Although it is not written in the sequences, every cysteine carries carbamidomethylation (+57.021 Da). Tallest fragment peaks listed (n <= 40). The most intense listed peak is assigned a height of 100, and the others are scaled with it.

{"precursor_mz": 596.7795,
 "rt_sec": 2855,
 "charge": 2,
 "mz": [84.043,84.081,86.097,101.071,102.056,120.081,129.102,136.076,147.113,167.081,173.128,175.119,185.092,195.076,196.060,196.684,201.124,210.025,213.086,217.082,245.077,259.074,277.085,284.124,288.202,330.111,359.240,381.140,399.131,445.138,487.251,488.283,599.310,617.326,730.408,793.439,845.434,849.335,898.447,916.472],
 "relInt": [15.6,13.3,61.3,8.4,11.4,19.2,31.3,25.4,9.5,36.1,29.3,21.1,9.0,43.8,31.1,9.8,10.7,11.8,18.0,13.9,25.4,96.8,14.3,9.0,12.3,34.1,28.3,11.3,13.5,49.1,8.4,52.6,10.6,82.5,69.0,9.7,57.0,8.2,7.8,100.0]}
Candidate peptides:
1) EM(+15.99)ADLEEALR	firm, 99%
Modifications: oxidation on M2
Elemental formula: C48H81N13O20S
Calculated monoisotopic mass: 1191.5442 Da
Mass error: +0.2 ppm
Explained intensity: 66%
Bonds covered: 8 of 9
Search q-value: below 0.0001
Protein's organism: Sordaria macrospora
Stretches of unproven order: E1-M2
Peaks accounted for:
y1 175.119
y2 288.202
y3 359.240
y4 488.283
y5 617.326
y6 730.408
y7 845.434
y8 916.472
b2 277.085
y5-H2O 599.310
b2-CH4SO 213.086
b2-H2O 259.074
b3-CH4SO 284.124
b3-H2O 330.111
b4-H2O 445.138
a1 102.056
imm. E-H2O 84.043
imm. L/I 86.097

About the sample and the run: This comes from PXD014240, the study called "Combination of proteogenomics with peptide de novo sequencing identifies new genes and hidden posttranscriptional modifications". Organism of origin: Sordaria macrospora. Sample conditions: strain: R19027 (wild type); genotype: wild type; genome: PRJNA391581; material: mycelium; time: 7 days; medium: BMM liquid medium; method: trypsin digestion, pH 8. Proteins were cut into peptides with trypsin.